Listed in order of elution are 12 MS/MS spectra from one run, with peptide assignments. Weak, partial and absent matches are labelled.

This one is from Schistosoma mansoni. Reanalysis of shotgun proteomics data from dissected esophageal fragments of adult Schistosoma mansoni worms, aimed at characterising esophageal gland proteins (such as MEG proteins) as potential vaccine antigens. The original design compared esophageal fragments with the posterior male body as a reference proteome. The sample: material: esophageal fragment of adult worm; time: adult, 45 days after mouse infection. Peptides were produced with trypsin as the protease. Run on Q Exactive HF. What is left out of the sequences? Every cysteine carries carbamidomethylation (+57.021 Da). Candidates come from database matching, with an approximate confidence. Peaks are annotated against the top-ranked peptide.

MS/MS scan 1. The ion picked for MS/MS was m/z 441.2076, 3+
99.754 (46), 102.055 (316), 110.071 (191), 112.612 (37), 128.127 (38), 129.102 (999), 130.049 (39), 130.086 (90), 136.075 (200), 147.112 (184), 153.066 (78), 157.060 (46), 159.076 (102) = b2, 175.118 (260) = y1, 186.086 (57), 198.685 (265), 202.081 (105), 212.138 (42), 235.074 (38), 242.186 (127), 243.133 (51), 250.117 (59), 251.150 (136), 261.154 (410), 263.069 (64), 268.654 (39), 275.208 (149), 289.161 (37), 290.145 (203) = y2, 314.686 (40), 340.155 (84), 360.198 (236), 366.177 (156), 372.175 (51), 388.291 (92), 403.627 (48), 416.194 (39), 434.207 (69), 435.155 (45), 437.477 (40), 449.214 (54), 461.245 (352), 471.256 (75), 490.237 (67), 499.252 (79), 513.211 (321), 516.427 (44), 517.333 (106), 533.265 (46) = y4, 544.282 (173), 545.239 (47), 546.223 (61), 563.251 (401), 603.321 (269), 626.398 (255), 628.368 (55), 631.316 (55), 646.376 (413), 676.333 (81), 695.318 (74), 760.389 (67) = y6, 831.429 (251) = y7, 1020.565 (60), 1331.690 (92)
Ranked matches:
1. SASNMANIKDDR [moderate]
Likely also present: KM[Oxidation]SAEIEELKK/3 at m/z 441.24, with y1 147.11, y2 275.21, y3 388.29, b4 434.21, y4 517.33, b5 563.25, y5 646.38, b6 676.33

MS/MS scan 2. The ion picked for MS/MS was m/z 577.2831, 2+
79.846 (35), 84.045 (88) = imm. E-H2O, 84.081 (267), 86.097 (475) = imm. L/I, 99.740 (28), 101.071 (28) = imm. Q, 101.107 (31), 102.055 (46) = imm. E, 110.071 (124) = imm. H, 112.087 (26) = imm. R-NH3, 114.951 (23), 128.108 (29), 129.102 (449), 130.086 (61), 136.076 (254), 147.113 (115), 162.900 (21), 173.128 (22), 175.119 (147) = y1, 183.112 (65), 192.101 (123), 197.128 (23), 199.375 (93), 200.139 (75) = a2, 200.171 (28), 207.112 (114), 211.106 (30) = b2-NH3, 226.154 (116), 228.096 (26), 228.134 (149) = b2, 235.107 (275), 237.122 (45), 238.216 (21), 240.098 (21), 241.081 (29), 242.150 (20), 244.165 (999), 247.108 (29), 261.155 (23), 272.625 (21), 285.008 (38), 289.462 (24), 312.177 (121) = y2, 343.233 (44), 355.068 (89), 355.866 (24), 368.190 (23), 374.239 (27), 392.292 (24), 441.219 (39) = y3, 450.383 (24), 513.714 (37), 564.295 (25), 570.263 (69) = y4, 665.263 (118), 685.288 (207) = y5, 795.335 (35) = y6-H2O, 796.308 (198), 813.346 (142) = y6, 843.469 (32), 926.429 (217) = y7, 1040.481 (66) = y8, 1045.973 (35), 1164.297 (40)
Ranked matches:
1. INLQDEEHR [very high]
Chemical formula: C47H76N16O18 | Matched intensity: 33% | Backbone bonds with an ion: 8 of 8

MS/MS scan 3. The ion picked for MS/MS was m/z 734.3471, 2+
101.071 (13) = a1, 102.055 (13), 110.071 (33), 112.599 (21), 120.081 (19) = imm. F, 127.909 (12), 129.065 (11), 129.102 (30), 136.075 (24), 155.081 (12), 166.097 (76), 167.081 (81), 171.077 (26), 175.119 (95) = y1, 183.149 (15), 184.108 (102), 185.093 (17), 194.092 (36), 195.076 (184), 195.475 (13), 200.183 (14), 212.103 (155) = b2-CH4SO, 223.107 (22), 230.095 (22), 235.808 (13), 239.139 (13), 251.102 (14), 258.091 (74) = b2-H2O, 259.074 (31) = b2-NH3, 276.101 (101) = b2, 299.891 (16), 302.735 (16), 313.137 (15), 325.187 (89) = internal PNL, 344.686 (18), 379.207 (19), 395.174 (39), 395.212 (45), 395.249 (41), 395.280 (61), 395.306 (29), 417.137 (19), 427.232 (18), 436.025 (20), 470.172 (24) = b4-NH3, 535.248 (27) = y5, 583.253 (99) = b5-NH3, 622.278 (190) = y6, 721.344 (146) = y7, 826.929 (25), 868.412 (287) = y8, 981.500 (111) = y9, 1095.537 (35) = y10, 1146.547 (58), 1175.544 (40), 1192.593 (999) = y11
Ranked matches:
1. QM[Oxidation]PNLFVSASSDR [very high]
Chemical formula: C61H98N18O22S | Matched intensity: 66% | Backbone bonds with an ion: 8 of 12

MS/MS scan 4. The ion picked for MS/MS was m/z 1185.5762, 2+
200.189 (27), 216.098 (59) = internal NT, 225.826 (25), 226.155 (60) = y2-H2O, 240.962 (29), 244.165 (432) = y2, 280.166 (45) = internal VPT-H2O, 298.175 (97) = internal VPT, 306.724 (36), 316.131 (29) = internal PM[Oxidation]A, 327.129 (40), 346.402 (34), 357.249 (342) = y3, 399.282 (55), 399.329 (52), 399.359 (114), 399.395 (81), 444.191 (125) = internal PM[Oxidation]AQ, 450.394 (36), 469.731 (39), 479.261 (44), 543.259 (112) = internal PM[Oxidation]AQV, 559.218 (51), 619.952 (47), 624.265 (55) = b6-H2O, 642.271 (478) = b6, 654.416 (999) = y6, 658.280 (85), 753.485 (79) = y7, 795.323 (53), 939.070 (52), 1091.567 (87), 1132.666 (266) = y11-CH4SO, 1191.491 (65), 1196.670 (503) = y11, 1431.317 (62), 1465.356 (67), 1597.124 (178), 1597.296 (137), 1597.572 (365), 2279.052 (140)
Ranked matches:
1. [Gln->pyro-Glu]-QSVENTSTQTDPM[Oxidation]AQVPTVLPK [high]
Chemical formula: C100H164N26O38S | Matched intensity: 65% | Backbone bonds with an ion: 6 of 21

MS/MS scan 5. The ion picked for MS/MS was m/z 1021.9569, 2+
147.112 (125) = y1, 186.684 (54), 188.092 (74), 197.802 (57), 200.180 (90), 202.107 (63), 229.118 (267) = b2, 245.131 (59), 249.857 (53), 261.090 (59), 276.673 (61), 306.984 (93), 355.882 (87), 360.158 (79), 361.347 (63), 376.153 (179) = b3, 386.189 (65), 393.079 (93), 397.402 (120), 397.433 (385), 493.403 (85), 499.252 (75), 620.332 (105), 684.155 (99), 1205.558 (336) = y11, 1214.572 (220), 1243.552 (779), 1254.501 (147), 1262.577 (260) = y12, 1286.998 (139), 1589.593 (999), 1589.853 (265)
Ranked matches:
1. VEM[Oxidation]LYEGPMEDEAAIAMK [high]
Chemical formula: C87H139N19O31S3 | Matched intensity: 21% | Backbone bonds with an ion: 5 of 17

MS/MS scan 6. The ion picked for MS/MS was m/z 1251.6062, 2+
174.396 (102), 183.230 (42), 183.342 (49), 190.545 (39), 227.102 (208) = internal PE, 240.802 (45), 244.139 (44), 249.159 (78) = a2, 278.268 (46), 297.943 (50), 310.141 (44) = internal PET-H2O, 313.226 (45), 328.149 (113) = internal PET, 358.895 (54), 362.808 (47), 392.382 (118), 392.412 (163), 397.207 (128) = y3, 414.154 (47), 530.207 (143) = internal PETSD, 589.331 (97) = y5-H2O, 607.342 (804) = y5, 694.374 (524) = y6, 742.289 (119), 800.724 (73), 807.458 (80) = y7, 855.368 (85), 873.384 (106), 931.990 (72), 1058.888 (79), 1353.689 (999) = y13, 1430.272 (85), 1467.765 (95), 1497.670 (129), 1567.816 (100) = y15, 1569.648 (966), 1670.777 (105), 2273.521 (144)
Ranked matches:
1. YLPETSDETIGSTSDVISPLSYK [high]
Chemical formula: C110H172N24O42 | Matched intensity: 53% | Backbone bonds with an ion: 6 of 22

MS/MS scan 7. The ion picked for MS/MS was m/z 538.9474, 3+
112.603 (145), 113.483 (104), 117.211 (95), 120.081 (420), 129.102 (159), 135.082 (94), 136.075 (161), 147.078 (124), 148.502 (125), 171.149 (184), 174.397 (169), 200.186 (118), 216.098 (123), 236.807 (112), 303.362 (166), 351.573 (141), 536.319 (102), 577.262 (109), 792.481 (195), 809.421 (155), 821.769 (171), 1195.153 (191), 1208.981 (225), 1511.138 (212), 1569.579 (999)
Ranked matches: not identified

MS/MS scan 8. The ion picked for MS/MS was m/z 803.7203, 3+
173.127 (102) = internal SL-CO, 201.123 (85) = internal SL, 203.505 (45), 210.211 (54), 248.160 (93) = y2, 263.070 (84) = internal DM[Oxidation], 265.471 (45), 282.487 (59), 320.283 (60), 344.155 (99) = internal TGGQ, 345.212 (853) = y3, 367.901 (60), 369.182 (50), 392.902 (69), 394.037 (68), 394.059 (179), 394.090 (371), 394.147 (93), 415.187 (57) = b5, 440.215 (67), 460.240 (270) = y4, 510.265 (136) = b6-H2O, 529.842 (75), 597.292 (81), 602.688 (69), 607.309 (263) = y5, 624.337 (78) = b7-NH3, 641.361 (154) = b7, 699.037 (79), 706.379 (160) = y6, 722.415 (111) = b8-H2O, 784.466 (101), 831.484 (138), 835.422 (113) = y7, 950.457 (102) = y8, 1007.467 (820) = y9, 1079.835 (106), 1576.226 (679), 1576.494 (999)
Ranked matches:
1. ATGGQLIVSLADM[Oxidation]EGDEVFDPTK [high]
Chemical formula: C103H165N25O39S | Matched intensity: 50% | Backbone bonds with an ion: 10 of 22

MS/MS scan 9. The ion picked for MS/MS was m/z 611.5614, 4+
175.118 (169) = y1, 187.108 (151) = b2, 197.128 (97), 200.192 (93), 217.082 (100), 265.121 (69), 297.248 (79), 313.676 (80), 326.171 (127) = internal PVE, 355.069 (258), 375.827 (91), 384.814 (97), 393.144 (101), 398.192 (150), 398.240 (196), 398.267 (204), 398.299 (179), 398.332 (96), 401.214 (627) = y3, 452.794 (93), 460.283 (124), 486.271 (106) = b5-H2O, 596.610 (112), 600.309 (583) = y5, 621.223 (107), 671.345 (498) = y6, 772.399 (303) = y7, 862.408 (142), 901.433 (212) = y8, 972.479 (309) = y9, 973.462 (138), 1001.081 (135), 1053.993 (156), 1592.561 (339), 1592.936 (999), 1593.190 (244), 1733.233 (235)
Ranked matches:
1. VSVFAPVELESEALAETAAQPER [high]
Chemical formula: C107H171N27O38 | Matched intensity: 40% | Backbone bonds with an ion: 8 of 22

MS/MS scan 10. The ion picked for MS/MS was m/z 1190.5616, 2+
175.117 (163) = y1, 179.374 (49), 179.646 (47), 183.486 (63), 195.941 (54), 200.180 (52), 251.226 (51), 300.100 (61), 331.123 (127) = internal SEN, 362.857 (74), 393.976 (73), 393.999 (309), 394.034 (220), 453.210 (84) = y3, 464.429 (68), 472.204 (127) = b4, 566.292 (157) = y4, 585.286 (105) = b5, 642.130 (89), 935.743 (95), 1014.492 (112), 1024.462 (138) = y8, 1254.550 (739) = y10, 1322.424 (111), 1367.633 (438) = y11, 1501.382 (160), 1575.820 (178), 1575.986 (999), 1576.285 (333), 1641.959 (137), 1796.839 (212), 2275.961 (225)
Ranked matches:
1. [Acetyl]-VSENLSNNLITEEEAELYDR [high]
Chemical formula: C100H158N26O41 | Matched intensity: 36% | Backbone bonds with an ion: 8 of 19

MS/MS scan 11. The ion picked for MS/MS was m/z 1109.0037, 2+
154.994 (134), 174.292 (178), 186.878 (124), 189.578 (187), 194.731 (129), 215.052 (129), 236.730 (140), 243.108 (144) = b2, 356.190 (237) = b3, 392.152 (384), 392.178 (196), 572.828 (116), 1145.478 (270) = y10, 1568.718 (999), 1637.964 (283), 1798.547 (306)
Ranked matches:
1. QNIISWGCLPSPITEEEDE [low]

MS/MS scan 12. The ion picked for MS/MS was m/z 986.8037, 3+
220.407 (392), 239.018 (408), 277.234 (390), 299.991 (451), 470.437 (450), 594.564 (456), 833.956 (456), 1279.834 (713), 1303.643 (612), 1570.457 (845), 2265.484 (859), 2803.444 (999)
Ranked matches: unassigned